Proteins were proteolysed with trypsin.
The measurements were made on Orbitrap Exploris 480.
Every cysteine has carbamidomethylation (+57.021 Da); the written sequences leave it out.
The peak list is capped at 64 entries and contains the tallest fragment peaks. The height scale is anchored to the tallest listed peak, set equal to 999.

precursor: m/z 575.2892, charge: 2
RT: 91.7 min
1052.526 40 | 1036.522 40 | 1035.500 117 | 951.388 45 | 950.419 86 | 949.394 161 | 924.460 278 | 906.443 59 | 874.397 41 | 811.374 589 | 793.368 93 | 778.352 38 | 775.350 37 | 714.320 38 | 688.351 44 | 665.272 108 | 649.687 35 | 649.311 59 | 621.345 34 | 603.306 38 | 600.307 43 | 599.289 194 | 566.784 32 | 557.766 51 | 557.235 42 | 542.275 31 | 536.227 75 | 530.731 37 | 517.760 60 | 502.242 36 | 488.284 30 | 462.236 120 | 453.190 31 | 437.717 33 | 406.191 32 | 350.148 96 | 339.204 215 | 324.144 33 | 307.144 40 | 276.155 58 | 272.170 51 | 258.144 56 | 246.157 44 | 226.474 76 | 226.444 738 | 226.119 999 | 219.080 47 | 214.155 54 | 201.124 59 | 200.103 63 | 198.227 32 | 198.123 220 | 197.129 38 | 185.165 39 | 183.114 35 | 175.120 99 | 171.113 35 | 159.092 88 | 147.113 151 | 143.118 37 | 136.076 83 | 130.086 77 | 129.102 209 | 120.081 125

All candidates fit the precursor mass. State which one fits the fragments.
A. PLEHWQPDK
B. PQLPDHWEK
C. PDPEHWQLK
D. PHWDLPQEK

PQLPDHWEK, option B. For the b and y ions, the match counts are 3 for A, 14 for B, 3 for C and 7 for D.

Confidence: high, 99%
Assigned peaks: 129.10 [y1-H2O], 130.09 [y1-NH3], 147.11 [y1], 159.09 [imm. W], 198.12 [a2], 226.12 [b2], 258.14 [y2-H2O], 276.16 [y2], 324.14 [internal HW], 339.20 [b3], 350.15 [internal PDH], 406.19 [y6++], 437.72 [b7++], 453.19 [internal HWE], 462.24 [y3], 502.24 [b8++], 517.76 [y8-H2O++], 536.23 [internal PDHW], 566.78 [prec-NH3++], 599.29 [y4], 665.27 [internal PDHWE], 688.35 [b6], 714.32 [y5], 793.37 [y6-H2O], 811.37 [y6], 906.44 [y7-H2O], 924.46 [y7], 1035.50 [y8-NH3], 1052.53 [y8]